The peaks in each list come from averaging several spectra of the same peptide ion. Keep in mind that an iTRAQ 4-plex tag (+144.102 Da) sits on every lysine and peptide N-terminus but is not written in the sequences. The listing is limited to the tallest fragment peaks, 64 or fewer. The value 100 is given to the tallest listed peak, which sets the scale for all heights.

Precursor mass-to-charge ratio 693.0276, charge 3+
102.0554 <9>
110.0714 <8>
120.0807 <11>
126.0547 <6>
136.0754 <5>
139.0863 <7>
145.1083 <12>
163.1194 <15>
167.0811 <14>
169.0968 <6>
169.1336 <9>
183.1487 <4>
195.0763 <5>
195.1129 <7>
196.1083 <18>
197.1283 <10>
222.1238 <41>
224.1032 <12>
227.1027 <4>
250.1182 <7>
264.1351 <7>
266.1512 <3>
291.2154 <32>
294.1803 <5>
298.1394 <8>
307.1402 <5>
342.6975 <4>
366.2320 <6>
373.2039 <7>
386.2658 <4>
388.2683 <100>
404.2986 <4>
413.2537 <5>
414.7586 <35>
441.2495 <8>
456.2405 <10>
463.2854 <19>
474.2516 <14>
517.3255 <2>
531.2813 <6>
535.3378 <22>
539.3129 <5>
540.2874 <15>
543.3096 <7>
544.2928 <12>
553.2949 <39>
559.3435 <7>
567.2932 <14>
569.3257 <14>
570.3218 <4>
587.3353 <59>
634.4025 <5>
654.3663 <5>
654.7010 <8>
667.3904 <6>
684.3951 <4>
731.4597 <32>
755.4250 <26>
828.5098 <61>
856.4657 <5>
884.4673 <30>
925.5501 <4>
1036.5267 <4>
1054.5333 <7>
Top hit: PMTLPAETS[Phospho]PPPVFPK, 0.80; or PMTLPAET[Phospho]SPPPVFPK, 0.20
The doubt is over which residue is modified.
Organism: Mus musculus
Peak labels under the best match: 102.0554 is E immonium | 120.0807 is F immonium | 145.1083 is whole tag | 169.0968 is int. PA | 169.1336 is int. PV-CO | 195.1129 is int. PP | 197.1283 is int. PV | 291.2154 is y_1+ | 294.1803 is int. PPV | 298.1394 is int. PAE | 366.2320 is y_5++ | 373.2039 is b_2+ | 388.2683 is y_2+ | 414.7586 is y_6++ | 441.2495 is int. PPVF | 456.2405 is b_3-H2O+ | 463.2854 is y_7++ | 474.2516 is b_3+ | 517.3255 is y_3-H2O+ | 535.3378 is y_3+ | 559.3435 is a_4+ | 569.3257 is b_4-H2O+ | 570.3218 is b_4-H2O+ 13C | 587.3353 is b_4+ | 634.4025 is y_4+ | 684.3951 is b_5+ | 731.4597 is y_5+ | 755.4250 is b_6+ | 828.5098 is y_6+ | 856.4657 is a_7+ | 884.4673 is b_7+ | 1054.5333 is b_9-H3PO4+

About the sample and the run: Material from Mus musculus was analysed. Fragmentation type: HCD.